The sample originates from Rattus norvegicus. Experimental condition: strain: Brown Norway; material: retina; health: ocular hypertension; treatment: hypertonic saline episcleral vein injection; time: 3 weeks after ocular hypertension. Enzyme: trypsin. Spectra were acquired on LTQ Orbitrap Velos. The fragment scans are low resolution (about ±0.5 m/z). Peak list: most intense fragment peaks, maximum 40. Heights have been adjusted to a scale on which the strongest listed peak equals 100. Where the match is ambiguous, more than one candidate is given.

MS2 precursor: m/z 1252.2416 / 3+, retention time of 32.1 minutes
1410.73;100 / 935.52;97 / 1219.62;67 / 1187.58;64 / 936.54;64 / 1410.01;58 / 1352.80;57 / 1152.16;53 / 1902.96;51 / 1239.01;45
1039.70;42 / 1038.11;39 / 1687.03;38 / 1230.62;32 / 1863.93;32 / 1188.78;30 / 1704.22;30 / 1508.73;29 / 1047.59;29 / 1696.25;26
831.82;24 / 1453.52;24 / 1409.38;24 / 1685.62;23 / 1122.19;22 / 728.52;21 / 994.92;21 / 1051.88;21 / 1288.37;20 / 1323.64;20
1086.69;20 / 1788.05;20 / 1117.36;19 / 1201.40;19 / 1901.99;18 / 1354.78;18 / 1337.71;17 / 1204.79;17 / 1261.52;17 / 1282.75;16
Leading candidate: HGGYQPSDEHKTDLNPDNLQGGDDLDPNYVLSSR selected as M+1 (40%); or HGGYQPSDEHKTDLNPDNLQGGDDLDPN(deam)YVLSSR (10%)
Either deamidation, or the instrument picked a heavier isotope.
Measured neutral mass: 3753.703 Da (M+1 peak)
Assignments for the first candidate: [(935.52, "y8"), (1038.11, "y19(2+)"), (1323.64, "y24(2+)"), (1187.58, "y32(3+)"), (1337.71, "b12"), (1239.01, "b23(2+)"), (1352.80, "b25(2+)"), (1410.01, "b26(2+)"), (1261.52, "y11-17"), (994.92, "b18-17(2+) or b18-18(2+)"), (936.54, "y8 iso1")]